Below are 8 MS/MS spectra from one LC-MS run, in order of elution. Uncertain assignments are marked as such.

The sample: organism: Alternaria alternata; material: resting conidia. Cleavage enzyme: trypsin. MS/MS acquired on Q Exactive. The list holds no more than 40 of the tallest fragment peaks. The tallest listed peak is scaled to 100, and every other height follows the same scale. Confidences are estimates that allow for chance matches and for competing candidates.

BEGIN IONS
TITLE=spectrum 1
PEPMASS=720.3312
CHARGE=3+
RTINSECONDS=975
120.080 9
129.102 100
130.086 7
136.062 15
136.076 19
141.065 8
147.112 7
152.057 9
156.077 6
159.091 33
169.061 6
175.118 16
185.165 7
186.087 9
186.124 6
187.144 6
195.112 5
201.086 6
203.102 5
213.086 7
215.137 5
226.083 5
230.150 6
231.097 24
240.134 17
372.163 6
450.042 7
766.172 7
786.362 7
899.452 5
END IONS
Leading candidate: not identified
Precursor neutral mass: 2157.972 Da

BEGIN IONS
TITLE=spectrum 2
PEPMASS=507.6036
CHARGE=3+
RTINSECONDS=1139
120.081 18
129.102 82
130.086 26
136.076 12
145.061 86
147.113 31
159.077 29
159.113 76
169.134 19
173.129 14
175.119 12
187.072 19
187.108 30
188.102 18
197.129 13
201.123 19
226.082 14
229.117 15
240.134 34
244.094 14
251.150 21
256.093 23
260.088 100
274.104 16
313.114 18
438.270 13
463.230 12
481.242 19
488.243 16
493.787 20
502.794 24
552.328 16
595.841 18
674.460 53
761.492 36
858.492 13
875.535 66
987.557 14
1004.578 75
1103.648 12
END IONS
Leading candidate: SGEDKKEEKPVFK
Estimated probability: 0.65
Precursor neutral mass: 1519.789 Da
Fragment matches: b2 145.06 | y1-H2O 129.10 | y8 1004.58 | y1 147.11 | y1-NH3 130.09 | y8++ 502.79 | b3-H2O 256.09 | y8-H2O++ 493.79 | immonium F 120.08 | b3 274.10 | y8-NH3 987.56 | y3++ 197.13

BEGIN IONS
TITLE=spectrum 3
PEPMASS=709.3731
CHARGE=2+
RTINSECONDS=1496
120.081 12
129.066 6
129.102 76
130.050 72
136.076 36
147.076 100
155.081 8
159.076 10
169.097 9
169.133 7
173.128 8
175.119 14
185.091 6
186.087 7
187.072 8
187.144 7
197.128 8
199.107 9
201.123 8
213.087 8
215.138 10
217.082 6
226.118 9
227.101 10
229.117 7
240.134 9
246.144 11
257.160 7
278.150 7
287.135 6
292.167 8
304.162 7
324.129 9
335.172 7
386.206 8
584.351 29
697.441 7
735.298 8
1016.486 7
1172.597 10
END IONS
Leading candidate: YKEGPPTITGAGVQ
Estimated probability: 0.40
Precursor neutral mass: 1416.732 Da
Fragment matches: y1 147.08 | y1-NH3 130.05 | immonium Y 136.08 | y2 246.14 | internal TG 159.08 | internal TI 215.14 | b12 1172.60 | internal PT 199.11 | internal TI-H2O 197.13 | b2 292.17 | internal EG 187.07 | internal GP 155.08 | internal TI-CO 187.14 | internal GAG 186.09 | y2-NH3 229.12 | internal TGAG 287.14 | y1-H2O 129.07

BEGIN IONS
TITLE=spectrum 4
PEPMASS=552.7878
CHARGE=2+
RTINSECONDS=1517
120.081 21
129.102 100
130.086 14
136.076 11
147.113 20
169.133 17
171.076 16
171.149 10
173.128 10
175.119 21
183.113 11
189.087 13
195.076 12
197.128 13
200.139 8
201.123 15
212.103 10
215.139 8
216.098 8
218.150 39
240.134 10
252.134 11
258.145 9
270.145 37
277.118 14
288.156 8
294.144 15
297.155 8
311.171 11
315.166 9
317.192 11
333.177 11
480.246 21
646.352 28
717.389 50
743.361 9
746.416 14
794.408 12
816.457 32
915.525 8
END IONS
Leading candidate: unidentified
Precursor neutral mass: 1103.561 Da

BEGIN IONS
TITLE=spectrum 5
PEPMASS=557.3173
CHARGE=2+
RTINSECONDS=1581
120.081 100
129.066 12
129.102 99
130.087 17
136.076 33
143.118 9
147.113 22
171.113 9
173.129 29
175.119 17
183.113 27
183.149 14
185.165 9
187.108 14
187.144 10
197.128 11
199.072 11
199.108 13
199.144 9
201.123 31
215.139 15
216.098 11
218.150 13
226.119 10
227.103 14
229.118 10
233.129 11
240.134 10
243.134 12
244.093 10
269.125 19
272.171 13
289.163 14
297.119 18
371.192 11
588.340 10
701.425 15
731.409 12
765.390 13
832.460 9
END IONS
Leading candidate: QGGAVLEQLAK
Estimated probability: 0.90
Precursor error: +1.0 ppm
Precursor neutral mass: 1112.620 Da
Order taken from the database: Q1-V5, E7-L9
Fragment matches: y1-H2O 129.10 | y2-NH3 201.12 | y1 147.11 | b4-NH3 297.12 | y1-NH3 130.09 | y6 701.43 | b8-H2O 765.39 | y2 218.15 | y5 588.34

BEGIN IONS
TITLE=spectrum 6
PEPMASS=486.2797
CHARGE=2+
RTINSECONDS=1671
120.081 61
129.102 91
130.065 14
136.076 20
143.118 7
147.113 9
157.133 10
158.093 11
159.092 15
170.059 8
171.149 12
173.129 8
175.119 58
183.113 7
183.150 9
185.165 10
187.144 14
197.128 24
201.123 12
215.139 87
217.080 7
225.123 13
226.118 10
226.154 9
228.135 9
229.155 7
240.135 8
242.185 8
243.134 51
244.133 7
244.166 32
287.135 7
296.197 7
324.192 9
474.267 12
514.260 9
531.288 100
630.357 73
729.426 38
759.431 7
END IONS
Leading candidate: ELVVGGLER
Estimated probability: 0.95
Precursor error: +0.1 ppm
Precursor neutral mass: 970.545 Da
Order taken from the database: E1-L2, G6-E8
Fragment matches: y5 531.29 | a2 215.14 | y6 630.36 | y1 175.12 | b2 243.13 | y7 729.43 | b2-H2O 225.12 | y4 474.27 | y1-NH3 158.09 | internal GGL 228.14 | b3-H2O 324.19 | y5-NH3 514.26 | y2-NH3 287.14

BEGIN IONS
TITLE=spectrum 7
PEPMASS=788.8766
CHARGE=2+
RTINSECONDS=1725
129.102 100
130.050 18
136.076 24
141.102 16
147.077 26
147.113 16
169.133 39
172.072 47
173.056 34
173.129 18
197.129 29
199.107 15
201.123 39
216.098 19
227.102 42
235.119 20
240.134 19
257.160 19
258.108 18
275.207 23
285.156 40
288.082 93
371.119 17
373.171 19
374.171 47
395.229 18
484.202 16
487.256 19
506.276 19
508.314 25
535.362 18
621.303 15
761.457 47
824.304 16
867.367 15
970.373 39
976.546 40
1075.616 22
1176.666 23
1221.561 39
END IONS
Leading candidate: GNLAPEKMDDLMSR
Estimated probability: 0.90
Precursor error: +0.1 ppm
Precursor neutral mass: 1575.739 Da
Order taken from the database: G1-N2, P5-K7, M8-D9, L11-R14
Fragment matches: b2 172.07 | b3 285.16 | y10 1221.56 | a3 257.16 | y4 506.28 | y5 621.30 | y7 867.37

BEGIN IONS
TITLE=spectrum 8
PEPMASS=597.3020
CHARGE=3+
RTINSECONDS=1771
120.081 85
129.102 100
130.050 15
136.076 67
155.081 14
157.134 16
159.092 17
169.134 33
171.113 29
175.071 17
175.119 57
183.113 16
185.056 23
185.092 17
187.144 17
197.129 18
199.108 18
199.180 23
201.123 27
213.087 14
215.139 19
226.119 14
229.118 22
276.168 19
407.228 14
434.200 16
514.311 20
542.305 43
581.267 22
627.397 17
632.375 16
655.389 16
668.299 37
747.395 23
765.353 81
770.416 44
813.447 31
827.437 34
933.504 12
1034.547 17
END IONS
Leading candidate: GRASGLLDGPTPSFSGDR
Estimated probability: 0.99
Precursor error: +4.9 ppm
Precursor neutral mass: 1788.884 Da
Order taken from the database: G1-L6, P10-T11, S15-D17
Fragment matches: immonium F 120.08 | y7 765.35 | y1 175.12 | b8 770.42 | b6 542.31 | y6 668.30 | b9 827.44 | y5 581.27 | a6 514.31 | a7 627.40 | y4 434.20 | b7 655.39